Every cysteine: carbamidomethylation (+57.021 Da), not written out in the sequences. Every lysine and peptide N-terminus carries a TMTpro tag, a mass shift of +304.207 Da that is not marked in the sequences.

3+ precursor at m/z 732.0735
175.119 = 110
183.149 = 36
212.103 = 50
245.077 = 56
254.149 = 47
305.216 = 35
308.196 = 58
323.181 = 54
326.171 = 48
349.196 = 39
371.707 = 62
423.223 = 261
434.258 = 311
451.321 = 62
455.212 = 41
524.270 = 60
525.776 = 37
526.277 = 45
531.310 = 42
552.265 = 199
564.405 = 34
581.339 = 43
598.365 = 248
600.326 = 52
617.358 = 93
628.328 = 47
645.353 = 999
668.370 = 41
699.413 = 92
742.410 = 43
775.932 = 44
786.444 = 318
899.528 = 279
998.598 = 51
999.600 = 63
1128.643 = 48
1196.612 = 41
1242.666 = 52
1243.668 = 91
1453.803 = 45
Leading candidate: EPNPPIDEVISTPGVVAR
Confidence in the match: 0.99
Mods: only the fixed ones; Formula: C91[13C]7H161N23[15N]2O31; Explained intensity: 83%; Bonds covered: 11 of 17; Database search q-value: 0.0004; Protein match: Importin subunit alpha-5 (KPNA1, P52294); Protein positions: 113-130; Measured neutral mass: 2193.199 Da; Order not shown by the fragments: P5-I6, D7-E8, P13-A17
Interpreted peaks: 175.12 y1; 212.10 internal-PN; 245.08 internal-DE; 254.15 internal-PGV; 305.22 tag ion; 308.20 internal-PPI; 326.17 internal-PID; 423.22 internal-PPID; 434.26 b1; 455.21 internal-PIDE; 531.31 b2; 552.27 internal-PPIDE; 581.34 y6-NH3; 598.37 y6; 617.36 a3; 628.33 b3-NH3; 645.35 b3; 699.41 y7; 742.41 b4; 786.44 y8; 899.53 y9; 998.60 y10; 999.60 y10 13C; 1196.61 b8; 1242.67 y12

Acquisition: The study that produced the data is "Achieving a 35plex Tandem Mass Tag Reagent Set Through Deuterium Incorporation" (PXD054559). The sample material stems from Homo sapiens. Digested with trypsin. Fragmented using HCD.